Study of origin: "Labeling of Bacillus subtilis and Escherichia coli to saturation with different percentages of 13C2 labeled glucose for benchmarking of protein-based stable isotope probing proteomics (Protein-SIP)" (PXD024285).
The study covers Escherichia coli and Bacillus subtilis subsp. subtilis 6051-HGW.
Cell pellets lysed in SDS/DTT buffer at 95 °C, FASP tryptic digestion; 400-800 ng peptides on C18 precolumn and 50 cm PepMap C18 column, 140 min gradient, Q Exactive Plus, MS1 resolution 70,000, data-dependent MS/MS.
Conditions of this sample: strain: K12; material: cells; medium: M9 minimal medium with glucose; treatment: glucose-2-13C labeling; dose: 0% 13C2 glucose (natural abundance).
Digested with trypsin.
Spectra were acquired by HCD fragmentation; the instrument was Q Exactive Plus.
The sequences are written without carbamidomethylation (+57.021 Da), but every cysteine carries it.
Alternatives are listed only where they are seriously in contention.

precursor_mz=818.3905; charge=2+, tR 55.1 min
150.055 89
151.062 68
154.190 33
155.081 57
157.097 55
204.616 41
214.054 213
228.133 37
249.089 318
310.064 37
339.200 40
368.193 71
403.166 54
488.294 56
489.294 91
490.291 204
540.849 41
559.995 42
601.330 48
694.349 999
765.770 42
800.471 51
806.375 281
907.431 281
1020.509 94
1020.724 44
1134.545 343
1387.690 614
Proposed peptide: TM(+15.99)PGVNLTGNSTSGQR
Confidence in the match: 90%
PTMs: oxidation on M2
Formula: C64H110N22O26S
Error: -1.1 ppm
Matched intensity: 74%
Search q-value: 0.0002
Protein: Ferrienterobactin receptor (fepA, P05825)
Measured neutral mass: 1634.766 Da
Residues the ladder does not order: T1-M2, P3-G4, G9-R16
Peaks accounted for: PG internal at 155.081; GV internal at 157.097; NL internal at 228.133; b2 at 249.089; PGVN internal at 368.193; b4 at 403.166; y14²⁺ at 694.349; y8 at 806.375; y9 at 907.431; y10 at 1020.509; y11 at 1134.545; y14 at 1387.690